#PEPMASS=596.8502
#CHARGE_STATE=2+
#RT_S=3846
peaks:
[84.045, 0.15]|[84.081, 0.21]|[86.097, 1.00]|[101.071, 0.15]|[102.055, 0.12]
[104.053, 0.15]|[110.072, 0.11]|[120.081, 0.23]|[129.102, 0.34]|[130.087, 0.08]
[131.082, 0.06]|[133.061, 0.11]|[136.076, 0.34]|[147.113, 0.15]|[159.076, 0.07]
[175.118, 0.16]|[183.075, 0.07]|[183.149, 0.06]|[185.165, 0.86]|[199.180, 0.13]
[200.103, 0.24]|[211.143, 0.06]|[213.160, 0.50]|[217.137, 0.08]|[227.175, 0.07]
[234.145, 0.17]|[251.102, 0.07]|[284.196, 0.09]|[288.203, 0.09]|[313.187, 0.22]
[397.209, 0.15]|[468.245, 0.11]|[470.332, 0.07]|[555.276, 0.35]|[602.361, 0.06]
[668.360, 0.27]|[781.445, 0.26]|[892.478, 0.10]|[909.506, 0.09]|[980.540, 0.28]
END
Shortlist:
- VLAQLISAYSK: secure
Molecular formula: C55H93N13O16; Matched intensity: 83%; Backbone bonds with an ion: 9 of 10; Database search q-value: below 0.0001; Protein: Uncharacterized protein (DPMN_163157, A0A9D4IU62); Residues: 40-50; Taxon: Dreissena polymorpha; Stretches of unproven order: V1-L2
Ions assigned: 84.045 [imm Q-NH3]; 84.081 [imm K-NH3]; 86.097 [imm L/I]; 101.071 [imm Q]; 129.102 [y1-H2O]; 130.087 [y1-NH3]; 131.082 [internal SA-CO]; 136.076 [imm Y]; 147.113 [y1]; 159.076 [internal SA]; 185.165 [a2]; 199.180 [internal LI-CO]; 200.103 [internal AQ]; 213.160 [b2]; 227.175 [internal LI]; 234.145 [y2]; 251.102 [internal YS]; 284.196 [b3]; 313.187 [internal LAQ]; 397.209 [y3]; 468.245 [y4]; 555.276 [y5]; 668.360 [y6]; 781.445 [y7]; 892.478 [y8-NH3]; 909.506 [y8]; 980.540 [y9]

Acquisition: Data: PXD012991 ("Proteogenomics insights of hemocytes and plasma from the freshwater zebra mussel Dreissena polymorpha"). Organism: Dreissena polymorpha. Proteogenomic study of zebra mussel hemolymph combining RNA-seq-derived protein databases with shotgun proteomics to discover immune proteins in hemocytes and plasma. Four hemolymph-derived protein samples were analysed. Proteins were cut into peptides with trypsin. Instrument of acquisition: Q Exactive.